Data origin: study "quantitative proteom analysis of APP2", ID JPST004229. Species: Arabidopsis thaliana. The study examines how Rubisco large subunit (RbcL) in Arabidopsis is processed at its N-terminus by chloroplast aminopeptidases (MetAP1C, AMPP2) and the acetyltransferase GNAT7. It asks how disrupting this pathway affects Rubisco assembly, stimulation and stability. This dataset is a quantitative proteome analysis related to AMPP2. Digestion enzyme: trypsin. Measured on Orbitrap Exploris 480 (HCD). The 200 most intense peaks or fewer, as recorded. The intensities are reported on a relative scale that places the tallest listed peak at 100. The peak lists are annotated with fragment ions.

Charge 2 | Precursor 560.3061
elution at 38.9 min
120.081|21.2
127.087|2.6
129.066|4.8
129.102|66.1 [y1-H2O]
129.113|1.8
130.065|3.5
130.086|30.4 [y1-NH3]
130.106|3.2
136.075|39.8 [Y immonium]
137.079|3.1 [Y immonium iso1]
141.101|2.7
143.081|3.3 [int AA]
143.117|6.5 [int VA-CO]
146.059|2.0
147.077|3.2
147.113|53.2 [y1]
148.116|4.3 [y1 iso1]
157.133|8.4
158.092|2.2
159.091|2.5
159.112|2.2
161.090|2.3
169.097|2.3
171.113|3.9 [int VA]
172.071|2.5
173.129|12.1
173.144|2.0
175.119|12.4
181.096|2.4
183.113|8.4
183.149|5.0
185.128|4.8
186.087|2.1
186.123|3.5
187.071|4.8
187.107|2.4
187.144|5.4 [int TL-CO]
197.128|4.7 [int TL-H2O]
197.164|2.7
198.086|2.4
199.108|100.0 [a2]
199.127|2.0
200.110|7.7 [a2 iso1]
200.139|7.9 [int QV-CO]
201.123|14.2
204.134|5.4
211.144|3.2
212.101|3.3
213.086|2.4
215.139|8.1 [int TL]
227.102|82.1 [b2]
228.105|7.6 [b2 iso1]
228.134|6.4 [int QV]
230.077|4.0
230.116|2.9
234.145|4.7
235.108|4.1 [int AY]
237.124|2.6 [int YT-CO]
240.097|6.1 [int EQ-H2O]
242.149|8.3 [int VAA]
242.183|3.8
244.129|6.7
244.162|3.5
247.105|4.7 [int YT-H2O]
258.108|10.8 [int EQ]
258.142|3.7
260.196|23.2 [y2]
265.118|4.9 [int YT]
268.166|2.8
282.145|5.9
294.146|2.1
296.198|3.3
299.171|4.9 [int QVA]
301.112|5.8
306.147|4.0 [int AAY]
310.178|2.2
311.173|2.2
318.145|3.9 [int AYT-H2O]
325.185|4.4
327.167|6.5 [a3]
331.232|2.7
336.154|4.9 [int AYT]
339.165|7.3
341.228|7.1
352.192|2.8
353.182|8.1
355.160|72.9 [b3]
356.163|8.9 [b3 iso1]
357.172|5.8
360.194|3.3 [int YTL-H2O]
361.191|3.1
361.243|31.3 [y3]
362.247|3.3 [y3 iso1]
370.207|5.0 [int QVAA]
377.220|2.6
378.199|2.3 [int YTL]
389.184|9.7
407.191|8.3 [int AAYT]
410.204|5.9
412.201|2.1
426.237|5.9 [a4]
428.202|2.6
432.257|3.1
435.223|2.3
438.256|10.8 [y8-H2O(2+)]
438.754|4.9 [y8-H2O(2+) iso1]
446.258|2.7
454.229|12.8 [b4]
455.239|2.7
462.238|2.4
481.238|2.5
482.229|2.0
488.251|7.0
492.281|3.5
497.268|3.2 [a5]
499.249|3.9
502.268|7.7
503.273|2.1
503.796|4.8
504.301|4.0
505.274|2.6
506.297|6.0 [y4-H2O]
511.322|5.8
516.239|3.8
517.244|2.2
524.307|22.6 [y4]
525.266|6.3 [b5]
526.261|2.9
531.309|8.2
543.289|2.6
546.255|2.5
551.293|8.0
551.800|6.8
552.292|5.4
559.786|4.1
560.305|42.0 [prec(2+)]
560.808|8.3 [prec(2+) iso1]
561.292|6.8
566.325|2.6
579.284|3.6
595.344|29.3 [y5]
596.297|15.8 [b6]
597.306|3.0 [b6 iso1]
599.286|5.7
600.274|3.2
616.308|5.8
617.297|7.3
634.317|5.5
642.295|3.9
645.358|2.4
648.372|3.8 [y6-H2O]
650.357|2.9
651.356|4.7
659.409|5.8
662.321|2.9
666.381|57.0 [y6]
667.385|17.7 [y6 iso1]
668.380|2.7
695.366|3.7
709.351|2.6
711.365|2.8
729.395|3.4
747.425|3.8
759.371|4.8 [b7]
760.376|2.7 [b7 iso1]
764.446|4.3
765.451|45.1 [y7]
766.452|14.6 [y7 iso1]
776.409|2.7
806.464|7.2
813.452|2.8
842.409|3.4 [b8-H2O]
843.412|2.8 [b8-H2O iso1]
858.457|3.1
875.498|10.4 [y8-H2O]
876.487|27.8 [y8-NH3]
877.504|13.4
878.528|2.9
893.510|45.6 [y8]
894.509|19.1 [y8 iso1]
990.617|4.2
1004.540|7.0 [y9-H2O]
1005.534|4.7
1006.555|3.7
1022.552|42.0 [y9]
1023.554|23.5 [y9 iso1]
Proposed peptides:
* PEQVAAYTLK, 0.99
Modified residues: none; Chemical formula: C51H82N12O16; Calculated monoisotopic mass: 1118.5972 Da; Precursor mass error: +0.4 ppm; Share of listed intensity explained: 69%; Neutral mass: 1118.598 Da; Specificity: one end was not made by the enzyme; Residues whose order the peaks leave open: none